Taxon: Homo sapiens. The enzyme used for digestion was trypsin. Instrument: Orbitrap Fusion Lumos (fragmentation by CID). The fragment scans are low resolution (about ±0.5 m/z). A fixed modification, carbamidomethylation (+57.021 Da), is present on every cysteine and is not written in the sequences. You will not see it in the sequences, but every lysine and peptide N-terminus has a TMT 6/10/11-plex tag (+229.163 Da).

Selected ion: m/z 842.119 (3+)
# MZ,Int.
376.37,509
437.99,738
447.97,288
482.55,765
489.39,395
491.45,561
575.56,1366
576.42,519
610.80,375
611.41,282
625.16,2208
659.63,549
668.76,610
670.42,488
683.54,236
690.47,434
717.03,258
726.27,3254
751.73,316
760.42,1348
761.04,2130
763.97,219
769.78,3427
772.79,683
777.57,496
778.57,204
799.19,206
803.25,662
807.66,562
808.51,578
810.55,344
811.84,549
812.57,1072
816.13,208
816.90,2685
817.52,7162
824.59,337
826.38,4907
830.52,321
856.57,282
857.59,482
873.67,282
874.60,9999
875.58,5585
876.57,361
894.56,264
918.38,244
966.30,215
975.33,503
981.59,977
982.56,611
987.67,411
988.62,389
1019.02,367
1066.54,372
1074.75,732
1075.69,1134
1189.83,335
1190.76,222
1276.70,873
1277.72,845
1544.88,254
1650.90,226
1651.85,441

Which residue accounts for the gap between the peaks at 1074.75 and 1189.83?
With a residue mass of 115.03, aspartate (D) matches the gap of 115.08.

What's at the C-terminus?
Lysine, i.e. K.

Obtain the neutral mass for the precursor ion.
Neutral mass: 2523.335 Da; formula: (m/z − 1.00728) × 3.

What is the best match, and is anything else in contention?
AGPSQHSSPAVSDSLPSNSLK (0.99)

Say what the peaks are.
376.37 y1 | 437.99 y6^2+ | 447.97 b7^2+ | 489.39 y2 | 491.45 b8^2+ | 575.56 b10^2+ | 625.16 b11^2+ | 670.42 b5 | 690.47 y4 | 726.27 b13^2+ | 760.42 b14-H2O^2+ or y5-NH3 | 769.78 b14^2+ | 777.57 y5 | 778.57 y5 13C | 816.13 y14^2+ | 816.90 b15-H2O^2+ | 826.38 b15^2+ | 856.57 y6-H2O | 857.59 y6-NH3 | 874.60 y6 | 875.58 y6 13C | 894.56 b7 | 981.59 b8 | 982.56 b8 13C | 987.67 y7 | 1074.75 y8 | 1189.83 y9 | 1190.76 y9 13C | 1276.70 y10 | 1277.72 y10 13C | 1650.90 b15

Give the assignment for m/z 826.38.
m/z 826.38 is identified as b15^2+, representing the first 15 residues (AGPSQHSSPAVSDSL), charge 2+.